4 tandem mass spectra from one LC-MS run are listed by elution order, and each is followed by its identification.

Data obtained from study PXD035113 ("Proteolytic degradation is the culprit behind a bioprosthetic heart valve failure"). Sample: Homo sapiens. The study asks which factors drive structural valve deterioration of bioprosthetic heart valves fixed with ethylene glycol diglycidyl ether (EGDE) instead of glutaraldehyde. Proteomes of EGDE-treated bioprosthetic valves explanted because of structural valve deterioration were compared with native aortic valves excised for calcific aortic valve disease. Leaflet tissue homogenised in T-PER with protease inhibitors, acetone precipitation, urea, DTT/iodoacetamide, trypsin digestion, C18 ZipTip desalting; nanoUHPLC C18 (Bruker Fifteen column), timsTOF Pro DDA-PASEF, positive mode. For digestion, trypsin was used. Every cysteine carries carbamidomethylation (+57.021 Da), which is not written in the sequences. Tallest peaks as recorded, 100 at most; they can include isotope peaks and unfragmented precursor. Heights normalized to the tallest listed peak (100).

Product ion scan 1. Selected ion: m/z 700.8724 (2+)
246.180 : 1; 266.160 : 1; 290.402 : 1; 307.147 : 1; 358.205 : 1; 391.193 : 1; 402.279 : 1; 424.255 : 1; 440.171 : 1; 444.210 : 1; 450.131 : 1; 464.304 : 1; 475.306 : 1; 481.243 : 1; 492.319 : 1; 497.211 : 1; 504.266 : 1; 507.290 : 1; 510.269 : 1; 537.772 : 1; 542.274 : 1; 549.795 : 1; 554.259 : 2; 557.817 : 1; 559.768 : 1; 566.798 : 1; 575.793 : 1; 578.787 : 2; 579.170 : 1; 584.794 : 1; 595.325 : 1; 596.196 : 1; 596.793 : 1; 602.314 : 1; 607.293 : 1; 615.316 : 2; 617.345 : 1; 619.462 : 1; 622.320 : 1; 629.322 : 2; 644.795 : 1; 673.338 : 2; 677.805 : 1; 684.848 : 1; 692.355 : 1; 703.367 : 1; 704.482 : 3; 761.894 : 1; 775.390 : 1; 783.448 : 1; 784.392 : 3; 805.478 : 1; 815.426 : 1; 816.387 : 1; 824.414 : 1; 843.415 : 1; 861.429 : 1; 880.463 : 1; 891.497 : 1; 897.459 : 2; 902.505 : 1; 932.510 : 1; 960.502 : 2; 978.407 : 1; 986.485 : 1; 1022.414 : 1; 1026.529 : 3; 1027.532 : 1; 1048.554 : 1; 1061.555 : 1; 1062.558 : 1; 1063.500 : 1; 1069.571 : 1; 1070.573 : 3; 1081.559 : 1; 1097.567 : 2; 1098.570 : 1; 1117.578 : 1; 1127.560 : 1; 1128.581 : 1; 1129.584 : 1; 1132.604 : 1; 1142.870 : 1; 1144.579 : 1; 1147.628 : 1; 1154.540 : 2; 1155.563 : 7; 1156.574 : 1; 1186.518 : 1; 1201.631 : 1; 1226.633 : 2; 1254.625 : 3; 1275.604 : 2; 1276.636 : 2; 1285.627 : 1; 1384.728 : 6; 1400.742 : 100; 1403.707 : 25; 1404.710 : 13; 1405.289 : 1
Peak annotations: 246.180 y2+, 504.266 y4+, 617.345 y5+, 784.392 b6+, 1026.529 b8+, 1155.563 b9+, 1254.625 b10+, 549.795 y9-H2O++, 1226.633 y10-H2O+, 880.463 b7-NH3+, 1127.560 a9+, 692.355 precursor-NH3++, 1400.742 precursor+, 1027.532 b8+ isotope, 1156.574 b9+ isotope
Candidate peptides: {"RQLQEELEEVK": "90%"}
Modifications: none; Cleavages seen: 5 of 10; Source protein: Apolipoprotein A-V (APOA5, Q6Q788); Protein positions: 94-104; Species: Homo sapiens; Order not shown by the fragments: R1-E6

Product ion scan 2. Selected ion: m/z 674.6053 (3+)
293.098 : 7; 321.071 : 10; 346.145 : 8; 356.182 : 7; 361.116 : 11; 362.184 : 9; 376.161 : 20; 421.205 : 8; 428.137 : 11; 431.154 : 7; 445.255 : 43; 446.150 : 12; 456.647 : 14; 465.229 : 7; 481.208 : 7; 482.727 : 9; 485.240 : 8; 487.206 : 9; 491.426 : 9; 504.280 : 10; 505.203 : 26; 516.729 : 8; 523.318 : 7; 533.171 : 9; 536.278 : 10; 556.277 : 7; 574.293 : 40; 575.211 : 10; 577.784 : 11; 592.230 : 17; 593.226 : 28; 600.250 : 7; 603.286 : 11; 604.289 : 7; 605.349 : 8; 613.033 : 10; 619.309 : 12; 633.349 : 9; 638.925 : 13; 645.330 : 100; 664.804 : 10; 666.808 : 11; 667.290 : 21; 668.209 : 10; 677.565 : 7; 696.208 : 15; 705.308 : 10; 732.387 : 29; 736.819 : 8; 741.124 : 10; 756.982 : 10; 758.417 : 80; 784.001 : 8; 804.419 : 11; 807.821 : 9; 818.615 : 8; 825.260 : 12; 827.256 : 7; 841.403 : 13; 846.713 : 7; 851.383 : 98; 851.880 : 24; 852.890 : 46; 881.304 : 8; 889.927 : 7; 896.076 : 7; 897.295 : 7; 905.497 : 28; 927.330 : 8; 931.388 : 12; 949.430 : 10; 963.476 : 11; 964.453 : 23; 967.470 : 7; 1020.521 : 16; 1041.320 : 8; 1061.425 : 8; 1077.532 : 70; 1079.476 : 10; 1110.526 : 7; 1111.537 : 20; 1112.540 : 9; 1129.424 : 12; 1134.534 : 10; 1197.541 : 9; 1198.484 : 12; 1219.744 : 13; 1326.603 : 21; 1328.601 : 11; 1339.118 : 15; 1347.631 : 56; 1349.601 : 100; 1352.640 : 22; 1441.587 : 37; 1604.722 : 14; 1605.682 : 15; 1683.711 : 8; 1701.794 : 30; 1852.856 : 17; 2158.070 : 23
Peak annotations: 504.280 y4+, 732.387 y6+, 963.476 y8+, 1110.526 y9+, 1197.541 y10+, 1326.603 y11+, 1604.722 y13+, 851.383 y14++, 931.388 y15++, 321.071 b2+, 696.208 b5+, 825.260 b6+, 736.819 y12-NH3++, 1683.711 y14-H2O+, 851.880 y14++ isotope
Candidate peptides: {"CCPDYESFCAEVKDNK": "90%"}
Modifications: only the fixed ones; Cleavages seen: 9 of 15; Source protein: Isoform C of Proteoglycan 4 (PRG4, Q92954-3); Protein positions: 96-111; Species: Homo sapiens; Order not shown by the fragments: D4-Y5, C9-A10, E11-V12, K13-K16

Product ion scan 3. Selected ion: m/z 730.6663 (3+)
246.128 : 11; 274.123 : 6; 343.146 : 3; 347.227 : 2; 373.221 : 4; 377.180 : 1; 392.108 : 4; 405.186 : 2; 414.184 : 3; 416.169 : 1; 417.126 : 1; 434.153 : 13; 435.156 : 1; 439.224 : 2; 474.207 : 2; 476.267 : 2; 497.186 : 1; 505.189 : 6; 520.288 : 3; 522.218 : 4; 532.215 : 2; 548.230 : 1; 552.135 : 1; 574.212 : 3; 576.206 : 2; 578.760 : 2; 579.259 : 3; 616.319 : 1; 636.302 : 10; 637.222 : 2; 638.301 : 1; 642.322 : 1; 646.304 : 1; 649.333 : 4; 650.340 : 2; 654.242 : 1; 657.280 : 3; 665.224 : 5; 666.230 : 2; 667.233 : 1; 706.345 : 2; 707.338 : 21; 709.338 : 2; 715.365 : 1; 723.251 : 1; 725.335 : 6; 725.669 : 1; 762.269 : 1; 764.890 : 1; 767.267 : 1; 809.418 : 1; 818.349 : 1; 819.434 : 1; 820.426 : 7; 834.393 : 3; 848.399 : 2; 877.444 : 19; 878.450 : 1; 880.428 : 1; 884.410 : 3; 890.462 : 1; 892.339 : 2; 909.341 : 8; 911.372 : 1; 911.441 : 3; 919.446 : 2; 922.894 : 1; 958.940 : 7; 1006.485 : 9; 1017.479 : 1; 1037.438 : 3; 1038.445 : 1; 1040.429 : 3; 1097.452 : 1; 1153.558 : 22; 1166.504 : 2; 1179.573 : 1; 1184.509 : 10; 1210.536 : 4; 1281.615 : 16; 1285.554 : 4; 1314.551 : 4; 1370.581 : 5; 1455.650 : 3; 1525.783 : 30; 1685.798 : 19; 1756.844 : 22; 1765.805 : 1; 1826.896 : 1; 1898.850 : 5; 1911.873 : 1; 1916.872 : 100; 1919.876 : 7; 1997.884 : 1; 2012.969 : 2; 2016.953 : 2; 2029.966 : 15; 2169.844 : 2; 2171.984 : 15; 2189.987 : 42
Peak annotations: 347.227 y3+, 476.267 y4+, 636.302 y5+, 707.338 y6+, 820.426 y7+, 877.444 y8+, 439.224 y8++, 1006.485 y9+, 1153.558 y10+, 1525.783 y13+, 1685.798 y14+, 1756.844 y15+, 1916.872 y16+, 958.940 y16++, 2029.966 y17+, 274.123 b2+, 434.153 b3+, 505.189 b4+, 665.224 b5+, 762.269 b6+, 909.341 b7+, 1037.438 b8+, 1184.509 b9+, 657.280 b10++, 1370.581 b11+, 706.345 y12-NH3++, 834.393 y14-H2O++, 1898.850 y16-H2O+, 1166.504 b9-H2O+, 246.128 a2+, 637.222 a5+, 2189.987 precursor+, 373.221 int(PFK), 392.108 int(CAC), 649.333 int(PFKFE), 435.156 b3+ isotope, 650.340 int(PFKFE) isotope, 666.230 b5+ isotope, 667.233 b5+ 2nd isotope, 878.450 y8+ isotope, 1038.445 b8+ isotope
Candidate peptides: {"CLCACPFKFEGIACEISK": "99%"}
Modifications: only the fixed ones; Cleavages seen: 15 of 17; Source protein: Complement component C9 (C9, P02748); Protein positions: 526-543; Species: Homo sapiens; Order not shown by the fragments: I16-K18

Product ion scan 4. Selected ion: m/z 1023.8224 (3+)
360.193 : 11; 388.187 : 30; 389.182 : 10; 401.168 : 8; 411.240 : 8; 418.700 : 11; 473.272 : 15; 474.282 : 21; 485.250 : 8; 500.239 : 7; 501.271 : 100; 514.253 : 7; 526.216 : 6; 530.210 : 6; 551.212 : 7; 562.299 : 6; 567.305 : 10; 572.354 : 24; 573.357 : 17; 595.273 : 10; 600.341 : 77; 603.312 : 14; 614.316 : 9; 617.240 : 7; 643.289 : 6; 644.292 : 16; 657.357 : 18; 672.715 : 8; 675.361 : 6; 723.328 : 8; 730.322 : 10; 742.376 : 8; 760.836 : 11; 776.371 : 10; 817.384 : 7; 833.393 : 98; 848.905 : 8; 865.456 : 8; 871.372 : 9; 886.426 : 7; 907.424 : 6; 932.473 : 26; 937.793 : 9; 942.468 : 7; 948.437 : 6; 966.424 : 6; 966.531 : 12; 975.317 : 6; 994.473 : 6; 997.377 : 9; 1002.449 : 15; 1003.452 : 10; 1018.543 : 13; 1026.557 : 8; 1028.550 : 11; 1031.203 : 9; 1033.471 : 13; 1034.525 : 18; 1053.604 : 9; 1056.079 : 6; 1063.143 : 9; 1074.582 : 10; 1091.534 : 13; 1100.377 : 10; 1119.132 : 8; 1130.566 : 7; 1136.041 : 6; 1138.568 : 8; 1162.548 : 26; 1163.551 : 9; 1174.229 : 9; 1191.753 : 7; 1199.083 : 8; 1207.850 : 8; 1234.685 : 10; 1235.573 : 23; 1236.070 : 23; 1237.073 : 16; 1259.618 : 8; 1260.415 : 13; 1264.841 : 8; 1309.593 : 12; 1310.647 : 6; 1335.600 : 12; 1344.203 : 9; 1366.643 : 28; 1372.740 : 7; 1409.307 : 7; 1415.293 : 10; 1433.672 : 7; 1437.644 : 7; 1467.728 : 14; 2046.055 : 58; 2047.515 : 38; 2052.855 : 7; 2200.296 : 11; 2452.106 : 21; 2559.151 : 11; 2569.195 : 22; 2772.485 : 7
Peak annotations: 485.250 y3+, 776.371 y5+, 833.393 y6+, 932.473 y7+, 1162.548 y9+, 1366.643 y11+, 1235.573 y21++, 2569.195 y22+, 388.187 b3+, 501.271 b4+, 600.341 b5+, 657.357 b6+, 2452.106 y21-H2O+, 360.193 a3+, 401.168 int(VGED), 1163.551 y9+ isotope, 1236.070 y21++ isotope
Candidate peptides: {"(pyro)-QLYLVGEDVEISCLTGFETVGYQYFR": "90%"}
Modifications: cyclisation to pyroglutamate on the N-terminus; Cleavages seen: 10 of 25; Source protein: Complement component C6 (C6, P13671); Protein positions: 660-685; Species: Homo sapiens; Order not shown by the fragments: Q1-Y3, E7-T15, G16-F17, E18-T19, Y22-Q23, Y24-R26